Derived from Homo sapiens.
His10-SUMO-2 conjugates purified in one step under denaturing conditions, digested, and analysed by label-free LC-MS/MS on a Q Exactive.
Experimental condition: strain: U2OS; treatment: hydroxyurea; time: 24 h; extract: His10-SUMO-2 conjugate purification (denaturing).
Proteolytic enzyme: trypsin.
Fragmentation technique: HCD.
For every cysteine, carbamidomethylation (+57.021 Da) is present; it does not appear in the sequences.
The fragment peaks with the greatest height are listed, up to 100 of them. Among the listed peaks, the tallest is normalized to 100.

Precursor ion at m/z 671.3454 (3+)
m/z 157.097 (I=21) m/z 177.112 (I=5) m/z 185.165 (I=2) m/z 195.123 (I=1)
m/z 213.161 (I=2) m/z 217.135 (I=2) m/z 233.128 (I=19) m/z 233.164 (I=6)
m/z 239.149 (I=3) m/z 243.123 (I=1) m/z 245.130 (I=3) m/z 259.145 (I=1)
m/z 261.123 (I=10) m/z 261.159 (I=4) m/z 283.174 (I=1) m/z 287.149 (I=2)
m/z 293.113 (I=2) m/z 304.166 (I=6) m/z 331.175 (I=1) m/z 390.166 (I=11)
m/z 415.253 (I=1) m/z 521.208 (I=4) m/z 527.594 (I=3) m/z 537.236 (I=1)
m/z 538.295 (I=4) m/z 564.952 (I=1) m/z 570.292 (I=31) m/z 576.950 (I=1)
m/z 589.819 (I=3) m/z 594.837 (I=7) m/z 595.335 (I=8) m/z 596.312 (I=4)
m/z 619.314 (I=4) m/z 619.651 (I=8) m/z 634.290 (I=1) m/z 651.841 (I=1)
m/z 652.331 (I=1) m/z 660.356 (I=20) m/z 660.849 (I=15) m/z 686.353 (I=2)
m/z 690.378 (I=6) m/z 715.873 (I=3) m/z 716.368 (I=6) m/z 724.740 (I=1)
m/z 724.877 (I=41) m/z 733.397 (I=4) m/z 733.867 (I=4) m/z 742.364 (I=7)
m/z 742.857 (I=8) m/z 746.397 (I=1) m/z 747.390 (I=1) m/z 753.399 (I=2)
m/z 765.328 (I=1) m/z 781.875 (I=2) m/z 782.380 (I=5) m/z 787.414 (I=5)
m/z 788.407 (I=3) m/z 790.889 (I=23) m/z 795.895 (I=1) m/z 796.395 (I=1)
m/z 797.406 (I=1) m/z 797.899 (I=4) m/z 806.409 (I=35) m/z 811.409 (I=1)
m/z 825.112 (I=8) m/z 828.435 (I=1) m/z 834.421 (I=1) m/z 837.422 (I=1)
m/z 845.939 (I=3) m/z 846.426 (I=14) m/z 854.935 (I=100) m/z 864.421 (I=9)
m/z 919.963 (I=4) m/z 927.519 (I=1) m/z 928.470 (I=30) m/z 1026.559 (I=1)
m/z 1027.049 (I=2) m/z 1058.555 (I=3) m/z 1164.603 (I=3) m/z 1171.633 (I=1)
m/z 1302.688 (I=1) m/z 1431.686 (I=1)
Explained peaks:
- 854.94: y14^2
- 724.88: y12^2
- 806.41: y13^2
- 570.29: y14^3
- 928.47: y15^2
- 157.10: b1
- 660.36: y11^2
- 233.13: internal PY-CO
- 846.43: y14-NH3^2
- 390.17: internal PYE
- 261.12: internal PY
- 595.34: y10^2 iso1
- 594.84: y10^2
- 304.17: b2
- 716.37: y12-NH3^2
- 521.21: internal PYEM
- 919.96: y15-NH3^2
- 538.30: y9^2
- 797.90: y13-NH3^2
- 261.16: y2
- 619.31: y15^3
- 1058.56: y9-NH3
- 245.13: internal FP
- 715.87: y12-H2O^2
- 217.14: internal FP-CO
- 293.11: internal YE
- 797.41: y13-H2O^2
- 634.29: internal PYEML
- 927.52: y8-NH3
- 537.24: internal FPYE
- 1302.69: y11-NH3
- 651.84: y11-NH3^2
- 765.33: internal PYEMLM
- 1171.63: y10-NH3
Possible peptides:
1. [+43.0058]-IFPYEMLMVTNRGRNK, probability 0.99
Chemical formula: C88H142N26O24S2
Calculated mass: 2011.0132 Da
Precursor mass error: +0.6 ppm
Matched intensity: 70%
Species: Homo sapiens
Measured neutral mass: 2011.014 Da